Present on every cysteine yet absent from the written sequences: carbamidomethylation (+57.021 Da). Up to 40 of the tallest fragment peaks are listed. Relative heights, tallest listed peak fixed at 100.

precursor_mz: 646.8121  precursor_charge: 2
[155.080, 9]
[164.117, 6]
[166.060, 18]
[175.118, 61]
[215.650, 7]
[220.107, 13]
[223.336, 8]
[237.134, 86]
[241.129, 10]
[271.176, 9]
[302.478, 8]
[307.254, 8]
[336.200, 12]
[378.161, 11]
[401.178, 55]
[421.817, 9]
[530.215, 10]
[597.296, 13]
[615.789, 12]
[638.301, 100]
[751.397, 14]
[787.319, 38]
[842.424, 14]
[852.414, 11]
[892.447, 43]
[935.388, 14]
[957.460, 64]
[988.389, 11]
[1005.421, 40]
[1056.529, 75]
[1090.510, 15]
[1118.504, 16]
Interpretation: REDEQEFALR - fairly high
Modifications: none | Molecular formula: C54H85N17O20 | Mass error: -4.7 ppm | Explained intensity: 49% | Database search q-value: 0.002 | Organism: Bdellovibrio bacteriovorus | Stretches of unproven order: R1-D3, Q5-E6, F7-A8
Explained peaks:
[155.080, 9] = ?
[164.117, 6] = ?
[166.060, 18] = ?
[175.118, 61] = y1
[215.650, 7] = ?
[220.107, 13] = ?
[223.336, 8] = ?
[237.134, 86] = ?
[241.129, 10] = ?
[271.176, 9] = y2-NH3
[302.478, 8] = ?
[307.254, 8] = ?
[336.200, 12] = ?
[378.161, 11] = ?
[401.178, 55] = b3
[421.817, 9] = ?
[530.215, 10] = b4
[597.296, 13] = ?
[615.789, 12] = ?
[638.301, 100] = precursor-NH3++
[751.397, 14] = ?
[787.319, 38] = b6
[842.424, 14] = ?
[852.414, 11] = ?
[892.447, 43] = y7
[935.388, 14] = ?
[957.460, 64] = ?
[988.389, 11] = b8-NH3
[1005.421, 40] = b8
[1056.529, 75] = ?
[1090.510, 15] = a9
[1118.504, 16] = b9

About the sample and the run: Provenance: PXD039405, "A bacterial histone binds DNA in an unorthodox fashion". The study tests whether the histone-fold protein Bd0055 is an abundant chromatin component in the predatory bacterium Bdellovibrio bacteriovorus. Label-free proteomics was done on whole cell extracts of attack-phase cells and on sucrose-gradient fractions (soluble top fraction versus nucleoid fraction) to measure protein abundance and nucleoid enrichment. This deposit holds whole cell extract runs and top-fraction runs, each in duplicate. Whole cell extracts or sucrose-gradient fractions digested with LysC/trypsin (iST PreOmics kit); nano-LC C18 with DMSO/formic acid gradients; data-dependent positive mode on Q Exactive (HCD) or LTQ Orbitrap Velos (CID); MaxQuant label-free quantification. Proteins were cut into peptides with trypsin. Fragmentation was done with HCD.